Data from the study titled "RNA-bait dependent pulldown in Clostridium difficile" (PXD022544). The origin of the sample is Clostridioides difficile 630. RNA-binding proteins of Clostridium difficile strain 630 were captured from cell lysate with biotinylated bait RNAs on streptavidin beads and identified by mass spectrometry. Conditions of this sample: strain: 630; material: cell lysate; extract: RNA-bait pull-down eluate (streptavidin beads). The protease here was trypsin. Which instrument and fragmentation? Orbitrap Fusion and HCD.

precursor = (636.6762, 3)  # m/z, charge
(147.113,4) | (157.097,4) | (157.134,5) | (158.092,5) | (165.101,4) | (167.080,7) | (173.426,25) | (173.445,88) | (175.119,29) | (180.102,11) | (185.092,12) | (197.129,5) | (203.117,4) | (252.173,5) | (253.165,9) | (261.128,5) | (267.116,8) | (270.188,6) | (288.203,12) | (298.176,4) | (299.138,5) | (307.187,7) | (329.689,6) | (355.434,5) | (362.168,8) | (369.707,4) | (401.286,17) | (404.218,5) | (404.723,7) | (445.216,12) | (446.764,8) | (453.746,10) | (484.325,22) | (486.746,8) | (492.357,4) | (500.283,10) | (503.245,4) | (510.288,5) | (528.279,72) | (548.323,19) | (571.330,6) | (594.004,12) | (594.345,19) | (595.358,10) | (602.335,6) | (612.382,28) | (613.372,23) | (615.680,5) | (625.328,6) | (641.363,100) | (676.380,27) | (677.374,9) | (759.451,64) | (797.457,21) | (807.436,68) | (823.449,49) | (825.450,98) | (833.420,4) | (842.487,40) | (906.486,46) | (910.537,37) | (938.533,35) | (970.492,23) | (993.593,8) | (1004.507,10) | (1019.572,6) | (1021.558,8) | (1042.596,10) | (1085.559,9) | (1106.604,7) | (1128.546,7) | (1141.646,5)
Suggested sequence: LREEIPSIM(ox)FQM(ox)LLR (confident, 99%)
Mods: oxidation on M9 and oxidation on M12 | Molecular formula: C84H142N22O24S2 | Mass error: +3.1 ppm | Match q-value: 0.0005 | Species: Clostridioides difficile | Order not fixed by the main ion series: L1-E4
Fragment assignments: 157.10 = internal PS-CO, 158.09 = y1-NH3, 167.08 = internal PS-H2O, 175.12 = y1, 185.09 = internal PS, 253.17 = b2-NH3, 261.13 = internal IM(ox), 288.20 = y2, 298.18 = internal IPS, 369.71 = b6^2+, 401.29 = y3, 404.22 = b7-H2O^2+, 484.33 = y4-CH4SO, 500.28 = a4, 528.28 = b4, 548.32 = y4, 612.38 = y5-CH4SO, 625.33 = y10-H2O^2+, 641.36 = b5, 676.38 = y5, 759.45 = y6-CH4SO, 797.46 = a7, 807.44 = b7-H2O, 823.45 = y6, 825.45 = b7, 906.49 = y7-CH4SO, 910.54 = a8, 938.53 = b8, 970.49 = y7, 1019.57 = y8-CH4SO, 1085.56 = b9, 1106.60 = y9-CH4SO